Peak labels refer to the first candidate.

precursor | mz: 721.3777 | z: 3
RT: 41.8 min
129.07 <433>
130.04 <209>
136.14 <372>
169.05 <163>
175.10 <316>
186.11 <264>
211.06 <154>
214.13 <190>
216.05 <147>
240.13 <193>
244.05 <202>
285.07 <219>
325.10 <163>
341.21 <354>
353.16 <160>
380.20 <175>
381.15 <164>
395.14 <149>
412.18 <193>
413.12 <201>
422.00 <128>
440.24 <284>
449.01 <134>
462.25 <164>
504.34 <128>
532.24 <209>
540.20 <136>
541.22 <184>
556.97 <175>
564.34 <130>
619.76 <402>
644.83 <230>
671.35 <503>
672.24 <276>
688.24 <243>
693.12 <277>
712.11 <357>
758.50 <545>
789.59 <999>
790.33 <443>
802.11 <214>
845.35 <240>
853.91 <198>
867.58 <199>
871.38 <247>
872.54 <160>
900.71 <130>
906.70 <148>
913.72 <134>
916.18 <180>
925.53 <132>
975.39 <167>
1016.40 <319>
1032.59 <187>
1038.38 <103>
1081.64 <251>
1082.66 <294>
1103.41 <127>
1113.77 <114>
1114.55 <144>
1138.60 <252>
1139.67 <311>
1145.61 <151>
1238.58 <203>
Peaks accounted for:
y1 +R 175.10
y6 671.35
y7 +S 758.50
y8 +I 871.38
y10 +PL 1081.64
y11 +G 1138.60
y12²⁺ +V 619.76
y14²⁺ +AD 712.11
y16²⁺ +PG 789.59
y17²⁺ +Q 853.91
y20²⁺ +AGD 975.39
b2 +VN 214.13
b3 +A 285.07
b10 925.53
b4-NH3 325.10
b5-NH3 440.24
a2 186.11
b12²⁺ or y10²⁺ 541.22
y6 M+1 672.24
y8 M+1 872.54
Sequences that fit:
#1 VNAGDQPGADVGPLISPAAKER [0.99]
PTMs: none | Theoretical neutral mass: 2161.1127 Da | Explained intensity: 41% | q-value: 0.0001 | Stretches of unproven order: V1-N2, G4-D5, P7-G8, A9-D10, P13-L14, P17-E21

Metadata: Organism of origin: Xenopus laevis. Sample details: material: egg extract; extract: biotinylated H3.3 N-terminal tail peptide pull-down, streptavidin beads. Protease for the digest: trypsin. Measured on Orbitrap Fusion (HCD). Low-resolution MS/MS; allow 0.5 m/z on fragment masses.